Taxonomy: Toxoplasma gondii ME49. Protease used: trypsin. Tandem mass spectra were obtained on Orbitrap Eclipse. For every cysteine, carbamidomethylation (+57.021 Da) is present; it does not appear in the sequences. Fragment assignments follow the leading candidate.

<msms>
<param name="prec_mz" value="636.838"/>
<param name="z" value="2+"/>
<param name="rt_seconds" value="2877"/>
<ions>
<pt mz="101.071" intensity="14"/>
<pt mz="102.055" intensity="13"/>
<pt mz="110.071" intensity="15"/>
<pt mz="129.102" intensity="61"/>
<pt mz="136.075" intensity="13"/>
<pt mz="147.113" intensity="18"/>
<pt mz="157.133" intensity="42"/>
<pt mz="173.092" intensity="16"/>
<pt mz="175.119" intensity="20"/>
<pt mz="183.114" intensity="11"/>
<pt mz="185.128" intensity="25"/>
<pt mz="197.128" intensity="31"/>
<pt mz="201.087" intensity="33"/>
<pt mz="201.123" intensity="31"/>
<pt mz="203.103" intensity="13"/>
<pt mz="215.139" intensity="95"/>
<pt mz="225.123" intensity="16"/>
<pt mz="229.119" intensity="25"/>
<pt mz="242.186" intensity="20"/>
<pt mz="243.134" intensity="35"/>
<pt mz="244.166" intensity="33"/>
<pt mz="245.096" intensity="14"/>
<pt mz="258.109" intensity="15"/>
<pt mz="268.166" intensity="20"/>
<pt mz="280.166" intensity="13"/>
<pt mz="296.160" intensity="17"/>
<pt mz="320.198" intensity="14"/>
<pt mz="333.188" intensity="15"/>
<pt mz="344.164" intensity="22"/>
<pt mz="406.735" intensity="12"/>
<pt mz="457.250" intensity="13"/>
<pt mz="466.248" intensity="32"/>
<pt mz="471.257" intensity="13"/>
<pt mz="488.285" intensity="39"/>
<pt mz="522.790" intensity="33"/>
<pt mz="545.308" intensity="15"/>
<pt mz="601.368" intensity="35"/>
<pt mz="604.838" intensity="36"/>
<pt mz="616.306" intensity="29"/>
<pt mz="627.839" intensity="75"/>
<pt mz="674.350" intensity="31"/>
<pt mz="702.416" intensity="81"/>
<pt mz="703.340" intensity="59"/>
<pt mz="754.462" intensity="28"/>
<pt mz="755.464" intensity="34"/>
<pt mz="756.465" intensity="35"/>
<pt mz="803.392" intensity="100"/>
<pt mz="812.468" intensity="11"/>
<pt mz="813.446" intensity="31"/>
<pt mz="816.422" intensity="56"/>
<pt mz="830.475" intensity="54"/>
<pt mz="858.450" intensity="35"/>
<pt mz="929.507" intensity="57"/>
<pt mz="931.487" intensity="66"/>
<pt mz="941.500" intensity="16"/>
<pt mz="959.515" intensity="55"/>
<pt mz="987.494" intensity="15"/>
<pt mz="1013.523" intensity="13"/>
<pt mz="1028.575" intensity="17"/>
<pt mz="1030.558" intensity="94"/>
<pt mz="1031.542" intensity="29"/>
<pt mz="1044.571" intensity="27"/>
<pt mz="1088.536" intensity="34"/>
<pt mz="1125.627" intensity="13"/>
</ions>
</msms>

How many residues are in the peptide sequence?
Residue count: 12.

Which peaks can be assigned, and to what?
175.119 [y1] | 245.096 [b2] | 280.166 [b3-CH4SO] | 333.188 [y3] | 344.164 [b3] | 457.250 [b4] | 604.838 [parent-CH4SO(2+)] | 616.306 [y6] | 703.340 [y7] | 816.422 [y8] | 929.507 [y9] | 1028.575 [y10] | 1125.627 [y11]

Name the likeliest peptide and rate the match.
1. M(ox)PVLLSPADASR (confidence 99%)

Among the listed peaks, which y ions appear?
y1, y3, y6, y7, y8, y9, y10 and y11.

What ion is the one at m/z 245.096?
The signal at m/z 245.096 is annotated b2: the first 2 residues (MP), charge 1+.